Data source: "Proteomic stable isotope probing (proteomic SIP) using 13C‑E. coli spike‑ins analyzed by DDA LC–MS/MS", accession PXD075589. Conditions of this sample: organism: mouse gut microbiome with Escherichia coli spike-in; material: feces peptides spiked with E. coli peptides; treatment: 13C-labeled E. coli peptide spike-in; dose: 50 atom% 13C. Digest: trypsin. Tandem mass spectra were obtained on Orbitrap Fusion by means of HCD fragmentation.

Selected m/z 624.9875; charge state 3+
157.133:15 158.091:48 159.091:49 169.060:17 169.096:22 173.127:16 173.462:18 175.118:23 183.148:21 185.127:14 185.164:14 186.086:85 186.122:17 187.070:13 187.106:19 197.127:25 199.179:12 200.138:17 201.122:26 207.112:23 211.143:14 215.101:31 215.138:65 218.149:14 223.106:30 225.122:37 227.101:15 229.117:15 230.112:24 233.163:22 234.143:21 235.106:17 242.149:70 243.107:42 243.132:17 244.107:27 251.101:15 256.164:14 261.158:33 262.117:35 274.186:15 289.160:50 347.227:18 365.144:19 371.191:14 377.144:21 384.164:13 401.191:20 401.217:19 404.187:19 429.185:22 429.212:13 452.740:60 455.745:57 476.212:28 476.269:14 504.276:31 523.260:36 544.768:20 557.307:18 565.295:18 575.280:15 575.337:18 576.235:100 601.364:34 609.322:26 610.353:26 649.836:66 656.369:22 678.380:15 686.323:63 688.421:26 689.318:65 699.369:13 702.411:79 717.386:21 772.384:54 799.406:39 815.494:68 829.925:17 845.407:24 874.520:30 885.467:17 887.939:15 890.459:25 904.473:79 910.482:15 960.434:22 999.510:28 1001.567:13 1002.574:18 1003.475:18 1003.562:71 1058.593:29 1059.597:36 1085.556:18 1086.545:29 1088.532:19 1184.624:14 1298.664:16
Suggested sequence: unknown